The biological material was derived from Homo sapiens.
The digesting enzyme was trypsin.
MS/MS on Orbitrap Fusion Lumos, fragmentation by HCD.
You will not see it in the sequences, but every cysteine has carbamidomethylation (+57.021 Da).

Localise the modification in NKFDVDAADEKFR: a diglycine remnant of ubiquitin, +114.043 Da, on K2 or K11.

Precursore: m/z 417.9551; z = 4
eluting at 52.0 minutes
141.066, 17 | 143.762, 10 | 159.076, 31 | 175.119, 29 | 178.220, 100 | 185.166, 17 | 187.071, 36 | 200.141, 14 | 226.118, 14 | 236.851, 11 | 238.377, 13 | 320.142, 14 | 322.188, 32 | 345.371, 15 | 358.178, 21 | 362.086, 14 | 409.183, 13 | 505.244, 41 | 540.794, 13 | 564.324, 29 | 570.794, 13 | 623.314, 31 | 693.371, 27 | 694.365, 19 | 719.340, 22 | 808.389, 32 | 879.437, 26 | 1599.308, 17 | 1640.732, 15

So it is K11: NKFDVDAADEK(gg)FR. With the modification on K11 there is a fit to b4 at 505.244, y3 at 564.324 and y5 at 808.389; with it on K2 there is not.

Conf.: 99%
Peak annotations: 175.119 [y1], 322.188 [y2], 564.324 [y3], 693.371 [y4], 808.389 [y5], 879.437 [y6], 505.244 [b4], 719.340 [b6], 226.118 [b2-NH3]